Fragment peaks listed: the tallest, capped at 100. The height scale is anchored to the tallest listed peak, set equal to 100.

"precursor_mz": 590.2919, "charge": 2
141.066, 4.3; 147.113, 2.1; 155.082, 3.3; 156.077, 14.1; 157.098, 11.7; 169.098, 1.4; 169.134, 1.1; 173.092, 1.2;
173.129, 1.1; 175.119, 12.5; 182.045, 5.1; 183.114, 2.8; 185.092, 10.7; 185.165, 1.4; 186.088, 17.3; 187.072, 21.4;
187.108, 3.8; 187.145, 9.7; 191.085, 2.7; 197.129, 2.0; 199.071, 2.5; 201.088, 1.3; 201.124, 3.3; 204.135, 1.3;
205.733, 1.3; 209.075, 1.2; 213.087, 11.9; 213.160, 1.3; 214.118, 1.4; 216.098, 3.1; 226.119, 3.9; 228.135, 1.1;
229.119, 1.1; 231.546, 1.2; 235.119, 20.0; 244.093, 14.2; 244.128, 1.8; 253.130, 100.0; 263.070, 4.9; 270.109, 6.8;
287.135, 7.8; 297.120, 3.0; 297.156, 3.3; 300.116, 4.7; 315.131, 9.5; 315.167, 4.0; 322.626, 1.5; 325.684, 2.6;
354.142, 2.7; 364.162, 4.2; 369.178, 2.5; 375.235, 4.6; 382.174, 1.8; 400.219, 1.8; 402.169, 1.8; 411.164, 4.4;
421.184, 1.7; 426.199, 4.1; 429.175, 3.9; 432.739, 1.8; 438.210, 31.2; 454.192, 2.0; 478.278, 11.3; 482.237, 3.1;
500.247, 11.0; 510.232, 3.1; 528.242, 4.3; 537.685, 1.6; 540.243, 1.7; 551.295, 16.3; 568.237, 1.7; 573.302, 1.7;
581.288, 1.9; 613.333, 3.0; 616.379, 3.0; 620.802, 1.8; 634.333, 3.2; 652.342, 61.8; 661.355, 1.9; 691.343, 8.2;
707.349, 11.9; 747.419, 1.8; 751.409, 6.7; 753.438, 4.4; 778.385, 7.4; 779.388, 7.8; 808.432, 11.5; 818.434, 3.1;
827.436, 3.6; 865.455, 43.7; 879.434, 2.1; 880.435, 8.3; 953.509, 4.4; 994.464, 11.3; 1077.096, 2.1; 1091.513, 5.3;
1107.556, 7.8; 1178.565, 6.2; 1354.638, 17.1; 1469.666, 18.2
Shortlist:
#1 AGGEGGVTLGQPH, very strong
Calculated monoisotopic mass: 1178.5680 Da; Error: +1.1 ppm; Explained intensity: 61%; Peptide ends: one end was not made by the enzyme
Assigned peaks:
y1	156.077
y2	253.130
y4	438.210
y5	551.295
y6	652.342
y7	751.409
y8	808.432
y9	865.455
b3	186.088
b4	315.131
b6	429.175
b7	528.242
y2-H2O	235.119
y3-NH3	364.162
y4-NH3	421.184
y6-H2O	634.333
y12-NH3	1091.513
b4-H2O	297.120
b5-H2O	354.142
b6-H2O	411.164
b7-H2O	510.232
a4	287.135
a7	500.247
precursor-H2O²⁺	581.288
int(GV)	157.098
int(VT-CO)	173.129
int(VT-H2O)	183.114
int(GE)	187.072
int(VT)	201.124
int(GGV)	214.118
int(QP)	226.119
int(GGE)	244.093
int(GGVT)	315.167
int(TLGQ)	400.219

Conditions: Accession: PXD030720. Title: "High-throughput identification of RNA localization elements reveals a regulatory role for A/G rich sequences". This one is from Mus musculus. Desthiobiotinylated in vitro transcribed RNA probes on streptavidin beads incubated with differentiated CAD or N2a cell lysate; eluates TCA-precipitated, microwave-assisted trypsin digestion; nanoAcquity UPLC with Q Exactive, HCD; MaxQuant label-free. Experimental condition: material: RNA pull-down eluate from differentiated neuronal cell lysate; extract: desthiobiotinylated RNA affinity purification. Digest: trypsin. The mass spectrometer used for acquisition was Q Exactive HF. Multiply charged fragments may be listed at their singly charged m/z, since the data were charge-deconvoluted.